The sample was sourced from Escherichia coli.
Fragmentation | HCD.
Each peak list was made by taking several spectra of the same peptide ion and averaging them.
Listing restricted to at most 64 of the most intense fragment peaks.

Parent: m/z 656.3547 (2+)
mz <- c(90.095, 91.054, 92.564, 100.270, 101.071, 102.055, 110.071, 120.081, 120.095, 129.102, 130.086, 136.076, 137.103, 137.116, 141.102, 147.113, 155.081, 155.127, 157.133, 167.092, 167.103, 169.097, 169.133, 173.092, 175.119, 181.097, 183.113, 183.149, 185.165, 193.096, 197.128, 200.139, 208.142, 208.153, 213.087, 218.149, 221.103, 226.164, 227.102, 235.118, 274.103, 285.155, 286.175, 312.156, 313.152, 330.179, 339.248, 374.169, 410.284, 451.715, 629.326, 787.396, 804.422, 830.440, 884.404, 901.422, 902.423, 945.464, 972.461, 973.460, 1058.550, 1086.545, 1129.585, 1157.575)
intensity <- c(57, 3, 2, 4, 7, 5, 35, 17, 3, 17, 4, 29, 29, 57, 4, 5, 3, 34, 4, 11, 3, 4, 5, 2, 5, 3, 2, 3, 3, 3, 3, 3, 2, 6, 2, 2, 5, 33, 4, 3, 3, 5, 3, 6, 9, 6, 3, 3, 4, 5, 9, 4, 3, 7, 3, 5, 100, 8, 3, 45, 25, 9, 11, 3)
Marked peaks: 155.13 [y1]; 226.16 [y2]; 339.25 [y3]; 410.28 [y4]; 330.18 [b2]; 629.33 [b5]; 787.40 [b7]; 902.42 [b8]; 451.72 [b8²⁺]; 973.46 [b9]; 1086.55 [b10]; 1157.58 [b11]; 137.12 [y1-H2O]; 208.15 [y2-H2O]; 313.15 [b2-NH3]; 884.40 [b8-H2O]; 945.46 [a9]; 1058.55 [a10]; 1129.59 [a11]; 274.10 [int(TGD)]; 102.06 [imm E]; 136.08 [imm Y]
Hits:
1. YR[Label:13C(6)15N(4)]LGETGDAIAK[Label:13C(6)15N(2)]: almost certain
Formula: C44[13C]12H92N10[15N]6O19
Monoisotopic mass: 1310.6949 Da
Matched intensity: 58%
Residues the ladder does not order: Y1-R2, L3-E5, T6-G7